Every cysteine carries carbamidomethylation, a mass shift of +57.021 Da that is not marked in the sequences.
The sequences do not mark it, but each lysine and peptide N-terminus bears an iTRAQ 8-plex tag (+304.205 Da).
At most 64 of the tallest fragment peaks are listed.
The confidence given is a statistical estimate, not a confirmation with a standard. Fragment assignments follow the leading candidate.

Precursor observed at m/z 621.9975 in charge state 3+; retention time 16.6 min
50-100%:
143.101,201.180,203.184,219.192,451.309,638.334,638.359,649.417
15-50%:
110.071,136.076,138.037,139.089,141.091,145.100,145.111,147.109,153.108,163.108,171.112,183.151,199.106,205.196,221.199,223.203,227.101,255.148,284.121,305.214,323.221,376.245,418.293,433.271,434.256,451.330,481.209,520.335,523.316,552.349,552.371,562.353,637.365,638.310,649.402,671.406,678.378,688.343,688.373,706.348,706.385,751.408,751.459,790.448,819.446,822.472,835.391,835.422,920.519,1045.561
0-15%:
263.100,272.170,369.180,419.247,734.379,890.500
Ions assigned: 1045.561 [y9], 819.446 [b5], 255.148 [y2-NH3], 136.076 [immonium Y], 433.271 [b1], 688.343 [b4-H2O], 835.391 [y7], 272.170 [y2], 369.180 [y3-NH3]
Rank 1: QEGSLPLTGQYNPR
Estimated probability: 0.90
Modifications: only the fixed ones
Formula: C74[13C]7H130N23[15N]O26
Error: -4.6 ppm
Backbone bonds with an ion: 4 of 13
Precursor neutral mass: 1862.971 Da
Order not shown by the fragments: E2-L5, P6-L7, T8-N12, P13-R14

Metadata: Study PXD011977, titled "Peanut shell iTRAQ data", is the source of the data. The sample was prepared from Arachis hypogaea. The sample: run type: fraction series; material: shell; extract: high-pH reversed-phase peptide fraction; itraq channels: mixed treatment conditions. Proteolysis: trypsin. Mass spectrometer used: TripleTOF 5600.